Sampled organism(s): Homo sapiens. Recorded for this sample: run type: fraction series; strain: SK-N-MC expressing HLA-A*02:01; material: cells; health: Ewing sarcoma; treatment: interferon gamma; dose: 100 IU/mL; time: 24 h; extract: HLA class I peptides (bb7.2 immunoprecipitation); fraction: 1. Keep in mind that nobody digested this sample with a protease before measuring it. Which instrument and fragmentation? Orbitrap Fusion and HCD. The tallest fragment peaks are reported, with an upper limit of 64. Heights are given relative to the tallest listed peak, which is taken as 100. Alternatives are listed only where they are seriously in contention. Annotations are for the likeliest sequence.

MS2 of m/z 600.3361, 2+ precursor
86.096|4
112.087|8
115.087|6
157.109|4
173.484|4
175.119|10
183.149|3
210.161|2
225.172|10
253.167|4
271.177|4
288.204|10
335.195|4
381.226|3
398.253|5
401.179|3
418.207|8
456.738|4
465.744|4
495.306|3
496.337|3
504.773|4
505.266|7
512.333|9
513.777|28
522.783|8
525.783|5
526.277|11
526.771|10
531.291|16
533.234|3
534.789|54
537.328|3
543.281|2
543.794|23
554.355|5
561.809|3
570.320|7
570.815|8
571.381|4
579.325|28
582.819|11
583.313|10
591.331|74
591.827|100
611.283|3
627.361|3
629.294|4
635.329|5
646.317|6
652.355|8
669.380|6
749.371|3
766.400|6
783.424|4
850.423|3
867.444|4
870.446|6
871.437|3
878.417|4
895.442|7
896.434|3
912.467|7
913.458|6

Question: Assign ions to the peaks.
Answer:
- 288.204: y(2) +RL
- 531.291: y(4) +NE
- 646.317: y(5) +D
- 465.744: y(7)++ +QR
- 398.253: b(3) +RLQ
- 554.355: b(4) +R
- 669.380: b(5) +D
- 335.195: b(5)++
- 783.424: b(6) +N
- 912.467: b(7) +E
- 456.738: b(7)++
- 534.789: b(8)++ +R
- 271.177: y(2)-NH3
- 629.294: y(5)-NH3
- 913.458: y(7)-NH3
- 513.777: y(8)-NH3++
- 253.167: b(2)-NH3
- 381.226: b(3)-NH3
- 537.328: b(4)-NH3
- 652.355: b(5)-NH3
- 766.400: b(6)-NH3
- 895.442: b(7)-NH3
- 525.783: b(8)-H2O++
- 526.277: b(8)-NH3++
- 591.331: parent-H2O++
- 591.827: parent-NH3++
- 86.096: immonium L/I
- 112.087: immonium R-NH3

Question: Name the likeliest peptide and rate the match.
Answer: RLQRDNERL (prob. 99%)